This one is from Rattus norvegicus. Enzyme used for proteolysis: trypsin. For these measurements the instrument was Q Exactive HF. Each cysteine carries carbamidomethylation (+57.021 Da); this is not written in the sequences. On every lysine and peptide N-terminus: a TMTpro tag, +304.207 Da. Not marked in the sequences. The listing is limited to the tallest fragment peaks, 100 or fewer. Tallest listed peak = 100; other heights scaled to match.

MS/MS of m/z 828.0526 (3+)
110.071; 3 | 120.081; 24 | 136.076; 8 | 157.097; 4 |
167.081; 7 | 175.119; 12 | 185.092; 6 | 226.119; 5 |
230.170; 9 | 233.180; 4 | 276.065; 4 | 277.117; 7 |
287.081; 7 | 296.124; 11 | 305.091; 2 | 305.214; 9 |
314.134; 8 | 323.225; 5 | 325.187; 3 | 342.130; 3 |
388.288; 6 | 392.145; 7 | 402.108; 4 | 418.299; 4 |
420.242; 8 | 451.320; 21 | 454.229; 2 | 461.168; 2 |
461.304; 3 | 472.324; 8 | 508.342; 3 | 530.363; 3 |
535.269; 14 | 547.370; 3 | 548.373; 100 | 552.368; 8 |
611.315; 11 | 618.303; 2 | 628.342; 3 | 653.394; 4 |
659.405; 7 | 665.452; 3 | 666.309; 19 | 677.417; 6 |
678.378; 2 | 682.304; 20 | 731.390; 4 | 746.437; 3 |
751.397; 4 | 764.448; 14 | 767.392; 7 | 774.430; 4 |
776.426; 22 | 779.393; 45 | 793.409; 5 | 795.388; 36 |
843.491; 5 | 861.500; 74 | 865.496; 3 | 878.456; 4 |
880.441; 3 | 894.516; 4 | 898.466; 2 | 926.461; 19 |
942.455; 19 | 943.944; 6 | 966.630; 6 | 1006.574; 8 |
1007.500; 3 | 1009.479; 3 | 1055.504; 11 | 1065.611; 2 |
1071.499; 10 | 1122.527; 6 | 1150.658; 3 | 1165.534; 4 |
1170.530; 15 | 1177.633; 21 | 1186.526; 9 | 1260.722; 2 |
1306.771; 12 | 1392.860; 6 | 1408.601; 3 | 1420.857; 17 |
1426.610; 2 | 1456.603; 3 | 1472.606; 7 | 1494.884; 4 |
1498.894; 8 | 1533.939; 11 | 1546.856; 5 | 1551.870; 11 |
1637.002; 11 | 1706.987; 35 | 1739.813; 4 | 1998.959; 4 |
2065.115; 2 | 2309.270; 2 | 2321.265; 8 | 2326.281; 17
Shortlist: {"DDMIFEDCGSM(ox)PSEPK": "70%", "DDM(ox)IFEDCGSMPSEPK": "25%"}
The doubt is over which residue is modified.
Protein match: Sodium/potassium-transporting ATPase subunit beta-1 (Atp1b1, P07340); Observed mass: 2481.136 Da
Labelled peaks, assuming the first:
m/z 548.373: y2
m/z 861.500: y5
m/z 779.393: b4
m/z 120.081: imm F
m/z 451.320: y1
m/z 926.461: b5
m/z 666.309: b3
m/z 1170.530: b7
m/z 764.448: y4
m/z 535.269: b2
m/z 1055.504: b6
m/z 296.124: int. PSE-H2O
m/z 305.214: intact tag
m/z 314.134: int. PSE
m/z 420.242: b1
m/z 659.405: y3-H2O
m/z 392.145: int. FED
m/z 287.081: int. CGS-H2O
m/z 677.417: y3
m/z 843.491: y5-H2O
m/z 751.397: a4
m/z 530.363: y2-H2O
m/z 1456.603: b10-H2O
m/z 746.437: y4-H2O
m/z 461.168: int. M(ox)PSE
m/z 898.466: a5
m/z 305.091: int. CGS